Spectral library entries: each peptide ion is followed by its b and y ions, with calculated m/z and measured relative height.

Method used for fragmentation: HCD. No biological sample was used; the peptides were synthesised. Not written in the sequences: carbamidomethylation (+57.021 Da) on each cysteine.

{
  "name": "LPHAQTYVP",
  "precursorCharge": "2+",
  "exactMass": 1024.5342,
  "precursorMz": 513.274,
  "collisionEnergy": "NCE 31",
  "mz": [116.0706, 215.1390, 648.3464, 811.4097, 910.4781],
  "rel_int": [100.00, 11.61, 18.59, 35.50, 24.24],
  "ann": ["y1", "y2", "b6", "b7", "b8"]
}

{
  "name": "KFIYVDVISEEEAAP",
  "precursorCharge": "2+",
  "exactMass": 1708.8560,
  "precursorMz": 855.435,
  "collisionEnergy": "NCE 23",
  "mz": [116.0706, 187.1077, 389.2547, 651.3865, 662.3452, 726.8665, 762.3850, 766.4134, 797.9036, 865.4818, 978.5659, 1194.6405],
  "rel_int": [78.66, 33.67, 18.58, 21.95, 36.94, 100.00, 97.51, 11.52, 56.35, 25.05, 50.59, 13.40],
  "ann": ["y1", "y2", "b3", "b5", "b11++", "b12++", "b13++", "b6", "b14++", "b7", "b8", "b10"]
}

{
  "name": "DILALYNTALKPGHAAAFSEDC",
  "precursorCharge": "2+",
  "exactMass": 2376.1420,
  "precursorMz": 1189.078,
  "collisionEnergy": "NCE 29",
  "mz": [179.0485, 229.1183, 294.0754, 342.2024, 413.2395, 510.1501, 526.3235, 689.3868, 825.4541, 1161.4629, 1289.5579, 1402.6420, 1473.6791, 1851.8330],
  "rel_int": [34.50, 25.54, 15.39, 43.95, 86.62, 15.71, 38.94, 18.58, 13.54, 100.00, 20.13, 24.26, 24.26, 24.29],
  "ann": ["y1", "b2", "y2", "b3", "b4", "y4", "b5", "b6", "b16++", "y11", "y12", "y13", "y14", "y17"]
}

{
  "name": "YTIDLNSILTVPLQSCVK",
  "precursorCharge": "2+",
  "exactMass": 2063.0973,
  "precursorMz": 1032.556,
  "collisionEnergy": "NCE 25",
  "mz": [265.1183, 493.2293, 606.3134, 621.3025, 720.3563, 831.4393, 920.4724, 930.5077, 1031.5554, 1144.6394, 1257.7235, 1344.7555, 1458.7985],
  "rel_int": [4.48, 14.11, 4.81, 3.72, 6.26, 100.00, 5.67, 19.65, 34.81, 51.27, 11.97, 14.06, 16.21],
  "ann": ["b2", "b4", "b5", "y5", "b6", "y7", "b8", "y8", "y9", "y10", "y11", "y12", "y13"]
}

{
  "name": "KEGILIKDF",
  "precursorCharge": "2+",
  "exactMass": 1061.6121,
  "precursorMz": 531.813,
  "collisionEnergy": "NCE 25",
  "mz": [166.0863, 258.1448, 281.1132, 315.1663, 391.7604, 409.2082, 428.2504, 449.2738, 522.2922, 541.3344, 635.3763, 654.4185, 748.4603, 782.5134, 805.4818, 897.5404, 934.5244],
  "rel_int": [10.68, 7.88, 46.44, 1.57, 2.18, 36.35, 11.71, 100.00, 17.08, 15.94, 17.81, 43.77, 1.64, 29.86, 24.18, 3.73, 29.00],
  "ann": ["y1", "b2", "y2", "b3", "b7++", "y3", "b4", "b8++", "y4", "b5", "y5", "b6", "y6", "b7", "y7", "b8", "y8"]
}

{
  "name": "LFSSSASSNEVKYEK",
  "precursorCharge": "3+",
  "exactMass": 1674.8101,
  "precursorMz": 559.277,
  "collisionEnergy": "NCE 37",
  "mz": [147.1128, 261.1598, 276.1554, 348.1918, 439.2187, 498.7535, 542.2695, 567.3137, 577.7880, 621.3041, 664.8201, 666.3821, 708.3361, 795.4247, 909.4677, 996.4996, 1083.5317, 1154.5688, 1241.6008],
  "rel_int": [53.22, 62.11, 30.27, 4.57, 84.91, 15.70, 25.59, 75.63, 29.35, 29.49, 7.09, 50.93, 15.87, 24.40, 32.50, 54.79, 100.00, 32.76, 19.09],
  "ann": ["y1", "b2", "y2", "b3", "y3", "y8++", "y9++", "y4", "y10++", "y11++", "y12++", "y5", "y13++", "y6", "y7", "y8", "y9", "y10", "y11"]
}

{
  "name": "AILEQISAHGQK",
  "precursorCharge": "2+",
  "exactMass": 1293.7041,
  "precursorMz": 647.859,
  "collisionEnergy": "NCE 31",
  "mz": [147.1128, 185.1284, 275.1714, 298.2125, 332.1928, 427.2551, 434.7354, 469.2518, 499.2567, 540.2889, 555.3137, 555.7988, 612.3408, 627.3209, 668.3978, 740.4050, 868.4636, 997.5061, 1110.5902, 1148.6058],
  "rel_int": [13.53, 86.72, 5.12, 36.87, 29.61, 16.75, 8.94, 34.69, 10.83, 21.57, 12.71, 55.57, 7.14, 100.00, 5.44, 63.53, 49.78, 67.43, 53.42, 4.00],
  "ann": ["y1", "b2", "y2", "b3", "y3", "b4", "y8++", "y4", "y9++", "y5", "b5", "y10++", "y11++", "y6", "b6", "y7", "y8", "y9", "y10", "b11"]
}

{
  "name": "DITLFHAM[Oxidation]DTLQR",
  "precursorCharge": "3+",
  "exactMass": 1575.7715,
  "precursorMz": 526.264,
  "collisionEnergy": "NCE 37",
  "mz": [175.1190, 229.1183, 303.1775, 330.1660, 416.2616, 494.2375, 517.3093, 567.7717, 624.3137, 632.3362, 674.8375, 727.3774, 779.3716, 850.4088, 987.4677, 1134.5360],
  "rel_int": [32.98, 50.49, 11.82, 9.82, 15.17, 100.00, 71.19, 42.11, 13.17, 28.64, 31.18, 1.55, 28.12, 70.56, 19.73, 9.62],
  "ann": ["y1", "b2", "y2", "b3", "y3", "y8++", "y4", "y9++", "y10++", "y5", "y11++", "b6", "y6", "y7", "y8", "y9"]
}

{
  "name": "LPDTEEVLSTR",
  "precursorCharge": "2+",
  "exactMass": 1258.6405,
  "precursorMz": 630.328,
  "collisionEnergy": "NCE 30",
  "mz": [175.1190, 211.1441, 276.1666, 326.1711, 363.1987, 427.2187, 476.2827, 556.2613, 573.7855, 575.3511, 685.3039, 704.3937, 784.3723, 833.4363, 897.4564, 934.4840, 1049.5110, 1146.5637],
  "rel_int": [1.59, 5.71, 2.07, 4.68, 9.92, 2.62, 12.23, 2.47, 100.00, 10.44, 2.00, 16.24, 3.51, 14.48, 0.29, 21.75, 34.89, 13.35],
  "ann": ["y1", "b2", "y2", "b3", "y3", "b4", "y4", "b5", "y10++", "y5", "b6", "y6", "b7", "y7", "b8", "y8", "y9", "y10"]
}

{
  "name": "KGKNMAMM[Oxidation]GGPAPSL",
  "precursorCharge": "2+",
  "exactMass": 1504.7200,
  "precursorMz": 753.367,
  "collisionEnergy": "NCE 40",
  "mz": [132.1019, 186.1237, 219.1339, 314.2187, 316.1867, 387.2238, 428.2616, 511.7326, 559.3021, 560.2590, 630.3392, 761.3797, 908.4151, 1022.4580, 1190.5479],
  "rel_int": [3.49, 4.63, 42.16, 6.95, 100.00, 3.79, 2.04, 2.54, 6.04, 1.22, 7.29, 6.80, 1.09, 7.48, 2.96],
  "ann": ["y1", "b2", "y2", "b3", "y3", "y4", "b4", "b10++", "b5", "b11++", "b6", "b7", "b8", "b10", "b12"]
}

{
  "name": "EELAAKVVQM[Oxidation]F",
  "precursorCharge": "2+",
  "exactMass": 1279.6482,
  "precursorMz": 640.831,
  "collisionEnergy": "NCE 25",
  "mz": [166.0863, 259.0925, 313.1216, 372.1765, 420.7449, 441.1802, 443.2137, 455.2468, 484.7742, 511.7888, 514.2507, 540.2487, 558.2919, 576.3101, 639.3171, 642.3457, 741.4141, 767.4120, 838.4492, 840.4825, 909.4863, 968.5411, 1022.5703, 1115.5765],
  "rel_int": [19.41, 86.04, 100.00, 32.50, 1.08, 44.19, 17.71, 0.79, 11.77, 10.42, 13.79, 14.36, 27.10, 1.19, 9.99, 5.97, 22.69, 43.85, 78.76, 38.89, 84.08, 34.33, 55.08, 6.32],
  "ann": ["y1", "b2", "y2", "b3", "b8++", "y3", "b4", "y8++", "b9++", "y9++", "b5", "y4", "b10++", "y10++", "y5", "b6", "b7", "y6", "y7", "b8", "y8", "b9", "y9", "b10"]
}